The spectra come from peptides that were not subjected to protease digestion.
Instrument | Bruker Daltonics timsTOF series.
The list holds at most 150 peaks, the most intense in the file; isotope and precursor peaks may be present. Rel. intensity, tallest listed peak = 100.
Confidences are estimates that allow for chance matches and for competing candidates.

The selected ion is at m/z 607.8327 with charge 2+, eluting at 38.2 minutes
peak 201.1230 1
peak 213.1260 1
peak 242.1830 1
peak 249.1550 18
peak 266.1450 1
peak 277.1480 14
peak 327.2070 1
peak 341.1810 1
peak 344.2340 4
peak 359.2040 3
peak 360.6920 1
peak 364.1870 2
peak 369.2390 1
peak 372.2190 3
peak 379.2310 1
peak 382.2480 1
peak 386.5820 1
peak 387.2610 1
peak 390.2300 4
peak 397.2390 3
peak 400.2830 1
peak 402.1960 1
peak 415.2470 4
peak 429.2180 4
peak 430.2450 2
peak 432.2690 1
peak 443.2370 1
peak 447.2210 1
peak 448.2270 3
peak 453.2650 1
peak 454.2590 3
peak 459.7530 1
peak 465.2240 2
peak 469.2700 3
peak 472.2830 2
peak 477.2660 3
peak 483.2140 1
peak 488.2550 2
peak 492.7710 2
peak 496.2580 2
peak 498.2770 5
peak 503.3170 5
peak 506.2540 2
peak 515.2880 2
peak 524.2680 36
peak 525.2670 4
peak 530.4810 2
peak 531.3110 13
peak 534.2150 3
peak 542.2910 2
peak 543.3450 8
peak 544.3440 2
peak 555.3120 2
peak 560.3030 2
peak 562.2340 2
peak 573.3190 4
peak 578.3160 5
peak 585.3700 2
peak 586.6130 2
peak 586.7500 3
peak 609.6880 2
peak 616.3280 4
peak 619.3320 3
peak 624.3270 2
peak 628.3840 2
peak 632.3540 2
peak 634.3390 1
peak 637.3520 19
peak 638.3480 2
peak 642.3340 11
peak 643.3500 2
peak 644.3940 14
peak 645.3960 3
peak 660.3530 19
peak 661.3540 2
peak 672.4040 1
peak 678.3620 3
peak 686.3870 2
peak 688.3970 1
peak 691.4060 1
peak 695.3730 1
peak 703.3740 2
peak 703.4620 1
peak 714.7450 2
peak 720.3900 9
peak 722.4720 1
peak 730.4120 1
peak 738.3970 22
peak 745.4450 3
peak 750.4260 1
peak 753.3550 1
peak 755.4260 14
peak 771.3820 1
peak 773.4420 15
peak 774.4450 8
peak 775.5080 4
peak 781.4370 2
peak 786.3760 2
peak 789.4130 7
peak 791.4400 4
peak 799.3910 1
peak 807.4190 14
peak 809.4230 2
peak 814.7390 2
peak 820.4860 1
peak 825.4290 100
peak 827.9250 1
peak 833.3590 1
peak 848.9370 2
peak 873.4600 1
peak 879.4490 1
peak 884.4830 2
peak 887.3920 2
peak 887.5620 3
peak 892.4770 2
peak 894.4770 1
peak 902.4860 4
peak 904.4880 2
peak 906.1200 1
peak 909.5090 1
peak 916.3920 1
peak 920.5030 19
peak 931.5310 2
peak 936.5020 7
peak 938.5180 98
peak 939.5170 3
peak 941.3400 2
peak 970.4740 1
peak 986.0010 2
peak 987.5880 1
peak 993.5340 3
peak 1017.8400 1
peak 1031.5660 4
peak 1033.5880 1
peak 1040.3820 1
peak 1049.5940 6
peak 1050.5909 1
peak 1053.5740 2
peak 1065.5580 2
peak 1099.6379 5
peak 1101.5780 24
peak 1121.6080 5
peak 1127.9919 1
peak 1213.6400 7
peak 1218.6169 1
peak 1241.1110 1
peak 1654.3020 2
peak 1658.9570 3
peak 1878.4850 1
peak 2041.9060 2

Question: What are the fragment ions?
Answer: y4 = 524.2680, y5 = 637.3520, y6 = 738.3970, y7 = 825.4290, y8 = 938.5180, y9 = 1101.5780, b2 = 277.1480, b3 = 390.2300, b4 = 477.2660, b5 = 578.3160, b6 = 691.4060, b9 = 1049.5940, y4-18 = 506.2540, y5-18 = 619.3320, y6-18 = 720.3900, y6-18^2+ = 360.6920, y7-18 = 807.4190, y8-18 = 920.5030, y9-18^2+ = 542.2910, b3-18 = 372.2190, b5-18 = 560.3030, b9-18 = 1031.5660, a2 = 249.1550, internal IS = 201.1230, internal LK = 242.1830, internal YIS = 364.1870, internal ISTL = 415.2470, internal YIST = 465.2240, y4 M+1 = 525.2670, y5 M+1 = 638.3480, y8 M+1 = 939.5170, b9 M+1 = 1050.5909

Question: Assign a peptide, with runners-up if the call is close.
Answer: IYISTLKTEF
Estimated probability: 99%

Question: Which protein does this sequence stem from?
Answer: Activator of 90 kDa heat shock protein ATPase homolog 1 (AHSA1, O95433), residues 150 to 159.

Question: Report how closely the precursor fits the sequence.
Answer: The theoretical value, m/z 607.8370, yields a relative error of -7.1 ppm.